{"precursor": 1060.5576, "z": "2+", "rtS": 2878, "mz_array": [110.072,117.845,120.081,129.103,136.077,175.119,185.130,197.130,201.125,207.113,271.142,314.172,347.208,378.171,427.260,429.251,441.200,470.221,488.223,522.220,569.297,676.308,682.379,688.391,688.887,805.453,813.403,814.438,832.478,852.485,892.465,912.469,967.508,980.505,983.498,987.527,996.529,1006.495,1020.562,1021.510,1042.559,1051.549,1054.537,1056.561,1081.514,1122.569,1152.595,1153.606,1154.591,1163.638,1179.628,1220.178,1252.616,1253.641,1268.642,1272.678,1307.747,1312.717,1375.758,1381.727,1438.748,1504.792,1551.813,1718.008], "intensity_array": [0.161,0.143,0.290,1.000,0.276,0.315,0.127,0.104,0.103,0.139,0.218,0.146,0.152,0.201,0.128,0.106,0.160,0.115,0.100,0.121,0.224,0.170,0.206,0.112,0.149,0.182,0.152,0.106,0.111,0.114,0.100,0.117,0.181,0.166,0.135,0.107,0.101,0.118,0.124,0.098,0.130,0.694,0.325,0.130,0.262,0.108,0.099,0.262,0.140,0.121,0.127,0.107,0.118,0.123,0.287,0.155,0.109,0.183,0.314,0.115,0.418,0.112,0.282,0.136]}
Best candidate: KPEDVIGLDVAAVFGFDTAR
Confidence: 99%
Next best: none close
Formula: C96H150N24O30; Matched intensity: 41%; Cleavages seen: 13 of 19; Protein match: HD domain/sensory box protein (DVU_1020, Q72DA9); Protein positions: 417-436; Taxon: Nitratidesulfovibrio vulgaris; Measured neutral mass: 2119.101 Da; Residues the ladder does not order: P2-D4, F14-D17, T18-A19
Peak assignments: 175.12 y1, 347.21 y3, 813.40 y7, 912.47 y8, 983.50 y9, 1054.54 y10, 1153.61 y11, 1268.64 y12, 1381.73 y13, 1438.75 y14, 1551.81 y15, 996.53 y19++, 470.22 b4, 569.30 b5, 682.38 b6, 852.49 b8, 967.51 b9, 1307.75 b13, 987.53 y19-H2O++, 1051.55 parent-H2O++, 441.20 int PEDV, 120.08 imm F

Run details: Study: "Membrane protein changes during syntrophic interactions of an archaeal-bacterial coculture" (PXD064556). Organisms in this study: Nitratidesulfovibrio vulgaris str. Hildenborough and Methanococcus maripaludis S2. Conditions of this sample: material: whole cells; medium: CCMA medium, anaerobic, 37 °C; time: stationary phase. The sample was digested using trypsin. The instrument was Orbitrap Exploris 480, and the fragmentation method was HCD.